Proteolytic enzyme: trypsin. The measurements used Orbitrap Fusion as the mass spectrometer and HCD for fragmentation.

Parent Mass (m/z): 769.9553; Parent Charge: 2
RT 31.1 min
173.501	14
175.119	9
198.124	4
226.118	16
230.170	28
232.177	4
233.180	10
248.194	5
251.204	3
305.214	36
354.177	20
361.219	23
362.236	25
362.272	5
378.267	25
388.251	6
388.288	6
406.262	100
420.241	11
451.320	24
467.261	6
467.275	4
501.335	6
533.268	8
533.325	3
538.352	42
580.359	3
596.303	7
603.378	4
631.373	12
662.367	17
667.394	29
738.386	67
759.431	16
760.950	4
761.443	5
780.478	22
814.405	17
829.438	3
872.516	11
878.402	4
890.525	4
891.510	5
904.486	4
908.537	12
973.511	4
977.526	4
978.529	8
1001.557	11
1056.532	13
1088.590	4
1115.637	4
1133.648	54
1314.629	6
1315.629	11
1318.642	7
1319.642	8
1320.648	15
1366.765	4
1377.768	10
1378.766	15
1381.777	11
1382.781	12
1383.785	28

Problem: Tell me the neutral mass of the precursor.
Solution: 1537.896 Da = 2 × (m/z − 1.00728).

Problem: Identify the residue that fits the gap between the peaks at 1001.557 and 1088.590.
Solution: The interval measures 87.033 and matches serine (S), residue mass 87.032.

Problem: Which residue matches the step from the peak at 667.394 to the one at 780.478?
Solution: The step is 113.084; leucine or isoleucine (L/I) has residue mass 113.084 and matches it.

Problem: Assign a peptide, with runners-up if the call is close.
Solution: (+304.21)-TPQQLESK(+304.21), 99%

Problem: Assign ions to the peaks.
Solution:
mz,ion
451.320,y1
538.352,y2
667.394,y3
780.478,y4
908.537,y5
1133.648,y7
406.262,b1
631.373,b3
759.431,b4
872.516,b5
1001.557,b6
1088.590,b7
890.525,y5-18
891.510,y5-17
1115.637,y7-18
378.267,a1
603.378,a3
760.950,p-18^2+
761.443,p-17^2+
198.124,int PQ-28
226.118,int PQ
354.177,int PQQ
467.261,int PQQL
596.303,int PQQLE
305.214,intact tag

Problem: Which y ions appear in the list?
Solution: y1, y2, y3, y4, y5 and y7.